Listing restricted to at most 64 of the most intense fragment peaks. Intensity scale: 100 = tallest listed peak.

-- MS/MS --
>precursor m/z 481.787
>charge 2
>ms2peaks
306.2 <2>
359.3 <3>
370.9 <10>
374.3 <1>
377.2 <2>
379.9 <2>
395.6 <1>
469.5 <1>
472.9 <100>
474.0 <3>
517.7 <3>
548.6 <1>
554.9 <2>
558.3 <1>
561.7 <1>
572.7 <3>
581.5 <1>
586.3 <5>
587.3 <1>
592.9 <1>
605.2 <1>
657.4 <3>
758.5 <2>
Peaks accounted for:
359.3  b4-H2O
370.9  y7-H2O(2+)
374.3  y3
472.9  precursor-H2O(2+)
586.3  y5
587.3  y5 isotope
657.4  y6
758.5  y7
Candidate: FGTAIVNLK, 99%
Modified residues: none | Cleavages seen: 4 of 8 | Observed mass: 961.559 Da | Order not shown by the fragments: F1-G2, I5-V6, N7-K9

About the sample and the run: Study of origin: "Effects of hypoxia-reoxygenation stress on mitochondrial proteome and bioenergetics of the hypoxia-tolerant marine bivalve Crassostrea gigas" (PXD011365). Species of origin: Magallana gigas. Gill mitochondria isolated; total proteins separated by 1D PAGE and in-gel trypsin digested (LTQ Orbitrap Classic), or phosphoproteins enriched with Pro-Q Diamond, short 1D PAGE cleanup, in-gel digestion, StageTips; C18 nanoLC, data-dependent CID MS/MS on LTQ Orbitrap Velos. Experimental condition: material: gill mitochondria; extract: phosphoprotein-enriched mitochondrial proteins. The proteins had been digested by trypsin. MS2 resolution: low (0.5 m/z tolerance).